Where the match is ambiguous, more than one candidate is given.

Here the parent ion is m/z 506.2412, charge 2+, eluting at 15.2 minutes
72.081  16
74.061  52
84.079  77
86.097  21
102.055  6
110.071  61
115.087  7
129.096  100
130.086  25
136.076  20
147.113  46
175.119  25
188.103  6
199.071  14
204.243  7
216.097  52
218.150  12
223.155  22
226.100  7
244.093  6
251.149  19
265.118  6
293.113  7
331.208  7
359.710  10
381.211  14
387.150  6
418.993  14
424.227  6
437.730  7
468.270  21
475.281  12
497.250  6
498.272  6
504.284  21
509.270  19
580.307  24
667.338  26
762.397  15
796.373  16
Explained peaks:
74.06 → a1
102.06 → immonium E
130.09 → y1-NH3
136.08 → immonium Y
147.11 → y1
188.10 → a2
199.07 → b2-NH3
216.10 → b2
218.15 → y2
381.21 → y3
509.27 → y5
580.31 → y6
667.34 → y7
796.37 → y8
Peptide: TNESAGAYAK [0.99]
Mods: none | Chemical formula: C42H66N12O17 | Share of listed intensity explained: 39% | Backbone bonds with an ion: 7 of 9 | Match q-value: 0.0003 | Protein match: GDSL-like Lipase/Acylhydrolase (MUK42_11622, A0A9E7GS41) | Order not shown by the fragments: T1-N2, G6-A7

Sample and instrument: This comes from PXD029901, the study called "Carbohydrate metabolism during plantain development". Sample organism: Musa AAB Group. Experimental condition: material: fruit pulp; extract: phenol extraction, ammonium acetate precipitation, tryptic digest. Protein cleavage by trypsin. Which instrument? Q Exactive.